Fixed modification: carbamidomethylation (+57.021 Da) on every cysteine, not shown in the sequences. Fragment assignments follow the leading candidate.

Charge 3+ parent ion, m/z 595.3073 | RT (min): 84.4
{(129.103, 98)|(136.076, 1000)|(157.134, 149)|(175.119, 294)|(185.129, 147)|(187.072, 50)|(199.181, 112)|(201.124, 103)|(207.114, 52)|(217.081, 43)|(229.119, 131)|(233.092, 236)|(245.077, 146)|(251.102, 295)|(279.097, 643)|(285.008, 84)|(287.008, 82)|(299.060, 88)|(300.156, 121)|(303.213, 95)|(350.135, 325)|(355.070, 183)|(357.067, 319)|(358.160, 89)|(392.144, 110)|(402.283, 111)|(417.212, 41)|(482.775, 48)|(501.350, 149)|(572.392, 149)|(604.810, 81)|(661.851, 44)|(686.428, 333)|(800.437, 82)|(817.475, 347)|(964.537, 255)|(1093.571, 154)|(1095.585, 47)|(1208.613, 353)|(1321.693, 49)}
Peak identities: y1 = 175.119; y2 = 303.213; y3 = 402.283; y4 = 501.350; y5 = 572.392; y6 = 686.428; y7 = 817.475; y8 = 964.537; y8++ = 482.775; y9 = 1093.571; y10 = 1208.613; y10++ = 604.810; y11 = 1321.693; b2 = 279.097; b3 = 350.135; y7-NH3 = 800.437; a2 = 251.102; AL-CO internal = 157.134; AL internal = 185.129; DA internal = 187.072; ID-CO internal = 201.124; DE-CO internal = 217.081; ID internal = 229.119; DE internal = 245.077; DAL internal = 300.156; IDE internal = 358.160; DEF internal = 392.144; Imm-Y = 136.076
Possible identities:
1. YDALIDEFMNAVVKR, probability 99%
Modifications: none | Theoretical neutral mass: 1782.8975 Da | Explained intensity: 81% | Bonds covered: 13 of 14 | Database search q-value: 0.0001 | Residues the ladder does not order: Y1-D2

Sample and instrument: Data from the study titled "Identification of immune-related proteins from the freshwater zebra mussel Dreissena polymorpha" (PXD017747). Sample from Dreissena polymorpha. Protease: trypsin. Analysis was carried out on Q Exactive HF.